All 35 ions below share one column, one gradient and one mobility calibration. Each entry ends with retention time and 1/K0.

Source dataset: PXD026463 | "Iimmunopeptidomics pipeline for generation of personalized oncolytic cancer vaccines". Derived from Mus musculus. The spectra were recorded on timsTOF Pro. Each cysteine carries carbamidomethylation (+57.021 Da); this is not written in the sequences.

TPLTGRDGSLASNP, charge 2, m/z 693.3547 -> 1/K0 1.000, RT 14.0 min
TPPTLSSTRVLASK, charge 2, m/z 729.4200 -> 1/K0 1.064, RT 14.1 min
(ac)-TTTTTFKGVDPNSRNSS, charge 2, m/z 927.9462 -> 1/K0 1.205, RT 15.2 min
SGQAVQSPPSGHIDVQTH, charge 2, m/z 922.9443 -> 1/K0 1.165, RT 12.7 min
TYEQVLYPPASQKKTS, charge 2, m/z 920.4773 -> 1/K0 1.180, RT 14.4 min
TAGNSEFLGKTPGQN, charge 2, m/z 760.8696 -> 1/K0 1.041, RT 14.2 min
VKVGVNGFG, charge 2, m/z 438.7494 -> 1/K0 0.802, RT 15.5 min
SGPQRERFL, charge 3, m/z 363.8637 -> 1/K0 0.718, RT 10.9 min
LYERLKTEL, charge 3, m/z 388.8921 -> 1/K0 0.765, RT 15.3 min
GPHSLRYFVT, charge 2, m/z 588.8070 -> 1/K0 0.939, RT 15.8 min
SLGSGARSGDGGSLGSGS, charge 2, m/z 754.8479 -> 1/K0 1.018, RT 10.6 min
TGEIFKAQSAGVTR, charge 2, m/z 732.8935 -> 1/K0 1.078, RT 13.0 min
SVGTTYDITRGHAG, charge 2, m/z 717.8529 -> 1/K0 1.045, RT 12.3 min
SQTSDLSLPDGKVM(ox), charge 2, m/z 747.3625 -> 1/K0 1.067, RT 17.6 min
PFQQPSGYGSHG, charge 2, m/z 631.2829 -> 1/K0 0.930, RT 13.4 min
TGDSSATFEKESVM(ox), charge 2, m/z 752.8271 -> 1/K0 1.038, RT 13.2 min
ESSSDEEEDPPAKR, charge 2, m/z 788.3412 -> 1/K0 1.050, RT 9.7 min
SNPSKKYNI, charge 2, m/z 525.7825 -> 1/K0 0.887, RT 3.4 min
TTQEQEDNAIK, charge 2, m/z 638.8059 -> 1/K0 0.977, RT 8.9 min
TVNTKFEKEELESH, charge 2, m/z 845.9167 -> 1/K0 1.131, RT 11.5 min
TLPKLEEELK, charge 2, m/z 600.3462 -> 1/K0 0.977, RT 16.0 min
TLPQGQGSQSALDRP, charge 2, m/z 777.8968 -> 1/K0 1.060, RT 13.3 min
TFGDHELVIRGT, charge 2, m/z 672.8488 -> 1/K0 1.007, RT 16.4 min
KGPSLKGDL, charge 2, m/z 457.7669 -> 1/K0 0.826, RT 10.2 min
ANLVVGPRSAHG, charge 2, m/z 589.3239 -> 1/K0 0.948, RT 12.3 min
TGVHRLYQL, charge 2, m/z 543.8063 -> 1/K0 0.903, RT 13.1 min
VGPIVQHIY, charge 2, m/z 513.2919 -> 1/K0 0.870, RT 17.6 min
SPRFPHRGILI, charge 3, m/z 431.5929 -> 1/K0 0.762, RT 17.7 min
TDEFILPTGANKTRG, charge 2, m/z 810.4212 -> 1/K0 1.105, RT 16.3 min
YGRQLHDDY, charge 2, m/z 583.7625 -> 1/K0 0.914, RT 12.5 min
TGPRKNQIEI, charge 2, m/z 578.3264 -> 1/K0 0.917, RT 10.2 min
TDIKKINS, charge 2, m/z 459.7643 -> 1/K0 0.843, RT 0.2 min
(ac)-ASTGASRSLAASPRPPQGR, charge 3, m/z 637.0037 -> 1/K0 0.947, RT 12.3 min
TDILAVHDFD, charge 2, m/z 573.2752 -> 1/K0 0.909, RT 21.8 min
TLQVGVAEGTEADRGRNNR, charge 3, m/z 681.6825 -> 1/K0 0.986, RT 11.0 min